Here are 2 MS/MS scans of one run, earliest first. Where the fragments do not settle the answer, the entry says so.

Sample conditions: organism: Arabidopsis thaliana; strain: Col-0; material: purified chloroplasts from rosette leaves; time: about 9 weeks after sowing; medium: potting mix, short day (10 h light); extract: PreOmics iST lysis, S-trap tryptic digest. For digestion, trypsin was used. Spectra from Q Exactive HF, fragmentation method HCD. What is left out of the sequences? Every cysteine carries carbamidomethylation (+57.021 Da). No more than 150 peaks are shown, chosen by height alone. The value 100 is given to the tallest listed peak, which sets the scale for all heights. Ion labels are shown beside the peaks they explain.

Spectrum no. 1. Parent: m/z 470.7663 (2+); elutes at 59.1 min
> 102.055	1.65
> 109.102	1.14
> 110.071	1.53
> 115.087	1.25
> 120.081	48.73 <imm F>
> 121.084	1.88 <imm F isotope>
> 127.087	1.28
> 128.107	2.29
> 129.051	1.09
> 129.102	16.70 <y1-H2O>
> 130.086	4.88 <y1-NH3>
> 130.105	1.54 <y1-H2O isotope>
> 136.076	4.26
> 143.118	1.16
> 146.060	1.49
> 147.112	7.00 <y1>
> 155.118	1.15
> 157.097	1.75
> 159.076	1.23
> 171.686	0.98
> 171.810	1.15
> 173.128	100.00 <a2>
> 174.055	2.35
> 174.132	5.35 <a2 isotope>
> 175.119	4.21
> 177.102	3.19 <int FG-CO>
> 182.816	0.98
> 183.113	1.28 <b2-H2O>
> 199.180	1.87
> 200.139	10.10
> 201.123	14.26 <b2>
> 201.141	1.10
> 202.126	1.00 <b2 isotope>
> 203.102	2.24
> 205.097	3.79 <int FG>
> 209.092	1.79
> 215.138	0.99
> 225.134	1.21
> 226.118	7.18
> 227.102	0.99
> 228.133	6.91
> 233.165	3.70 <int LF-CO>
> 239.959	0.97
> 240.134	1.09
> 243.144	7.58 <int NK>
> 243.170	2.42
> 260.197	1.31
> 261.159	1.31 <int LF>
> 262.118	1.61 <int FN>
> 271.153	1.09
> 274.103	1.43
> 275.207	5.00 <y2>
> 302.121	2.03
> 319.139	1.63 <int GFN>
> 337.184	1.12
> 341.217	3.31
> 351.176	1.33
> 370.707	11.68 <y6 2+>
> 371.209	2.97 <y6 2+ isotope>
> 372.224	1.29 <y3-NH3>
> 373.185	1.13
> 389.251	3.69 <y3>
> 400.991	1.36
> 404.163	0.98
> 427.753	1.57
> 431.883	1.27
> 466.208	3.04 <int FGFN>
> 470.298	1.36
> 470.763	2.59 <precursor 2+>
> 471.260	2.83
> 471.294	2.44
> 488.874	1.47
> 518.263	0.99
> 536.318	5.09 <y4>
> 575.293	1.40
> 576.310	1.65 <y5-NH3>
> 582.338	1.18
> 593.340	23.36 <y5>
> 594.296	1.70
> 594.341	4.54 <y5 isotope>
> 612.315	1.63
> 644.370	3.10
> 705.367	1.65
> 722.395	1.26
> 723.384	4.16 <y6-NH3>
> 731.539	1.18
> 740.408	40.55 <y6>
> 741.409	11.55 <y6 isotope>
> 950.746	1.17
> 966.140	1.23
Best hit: SLFGFNKK
Probability: 98%

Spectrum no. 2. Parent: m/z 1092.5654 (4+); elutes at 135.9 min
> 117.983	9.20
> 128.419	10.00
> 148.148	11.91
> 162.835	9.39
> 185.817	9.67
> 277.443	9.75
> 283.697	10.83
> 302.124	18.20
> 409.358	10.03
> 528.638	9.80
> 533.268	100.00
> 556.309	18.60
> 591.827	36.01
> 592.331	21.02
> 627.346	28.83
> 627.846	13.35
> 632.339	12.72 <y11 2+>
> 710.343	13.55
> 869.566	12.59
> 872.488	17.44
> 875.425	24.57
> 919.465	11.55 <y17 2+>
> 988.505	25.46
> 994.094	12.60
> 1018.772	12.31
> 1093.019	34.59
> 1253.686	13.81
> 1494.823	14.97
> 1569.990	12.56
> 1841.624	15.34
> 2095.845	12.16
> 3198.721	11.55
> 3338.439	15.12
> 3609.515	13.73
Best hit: LPEYHMFAINVLPATFDKDITLM[Oxidation]AEGIGDIIIM[Oxidation]TKDGNK
Probability: 20%
Runners-up: FGVSPLSLAPAAAAVAAPADGGAAAVVEEQTEFDVVINEVPSSSR [20%]; LPEYHM[Oxidation]FAINVLPATFDKDITLMAEGIGDIIIM[Oxidation]TKDGNK [10%]; LPEYHM[Oxidation]FAINVLPATFDKDITLM[Oxidation]AEGIGDIIIMTKDGNK [10%]